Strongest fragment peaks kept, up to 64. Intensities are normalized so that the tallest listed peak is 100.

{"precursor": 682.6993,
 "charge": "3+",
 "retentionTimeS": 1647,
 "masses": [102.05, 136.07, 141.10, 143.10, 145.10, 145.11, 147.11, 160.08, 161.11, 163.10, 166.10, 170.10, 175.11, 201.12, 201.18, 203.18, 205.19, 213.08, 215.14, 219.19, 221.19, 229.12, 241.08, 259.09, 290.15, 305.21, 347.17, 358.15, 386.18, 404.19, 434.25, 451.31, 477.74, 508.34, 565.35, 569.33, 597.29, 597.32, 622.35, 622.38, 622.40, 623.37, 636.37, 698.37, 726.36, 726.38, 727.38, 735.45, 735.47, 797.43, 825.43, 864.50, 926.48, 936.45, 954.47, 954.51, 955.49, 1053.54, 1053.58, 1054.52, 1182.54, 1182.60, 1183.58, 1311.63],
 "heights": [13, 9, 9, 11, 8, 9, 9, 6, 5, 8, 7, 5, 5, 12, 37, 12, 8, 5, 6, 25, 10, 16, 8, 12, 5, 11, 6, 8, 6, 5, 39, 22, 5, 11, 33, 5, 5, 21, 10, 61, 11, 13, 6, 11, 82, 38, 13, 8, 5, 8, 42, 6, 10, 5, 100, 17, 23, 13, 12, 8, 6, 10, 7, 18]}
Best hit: (itraq8)-EYEVEVEELGGGK(itraq8)
Confidence: very strong, 99%
Mass error: -0.9 ppm | Share of listed intensity explained: 60% | Bonds covered: 12 of 12 | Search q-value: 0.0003 | From protein: Acetyl-CoA carboxylase (TEU_04765, A0A097QTA7) | Residues: 11-23 | Precursor neutral mass: 2045.076 Da | Residues whose order the peaks leave open: none
Explained peaks: 451.31 is y_1, 508.34 is y_2, 565.35 is y_3, 622.38 is y_4, 735.47 is y_5, 864.50 is y_6, 434.25 is b_1, 597.32 is b_2, 726.36 is b_3, 825.43 is b_4, 954.47 is b_5, 1053.54 is b_6, 1182.60 is b_7, 1311.63 is b_8, 936.45 is b_5-H2O, 569.33 is a_2, 698.37 is a_3, 797.43 is a_4, 926.48 is a_5, 201.12 is int EV-CO, 229.12 is int EV, 241.08 is int EE-H2O, 259.09 is int EE, 102.05 is imm E, 136.07 is imm Y, 305.21 is intact tag

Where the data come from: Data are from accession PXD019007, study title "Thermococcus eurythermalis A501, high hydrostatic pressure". The origin of the sample is Thermococcus eurythermalis. Conditions of this sample: strain: A501; material: cells; medium: Thermococcales rich medium; genome: CP008887-CP008888. The peptides come from proteins digested with trypsin. Instrument used: TripleTOF 5600.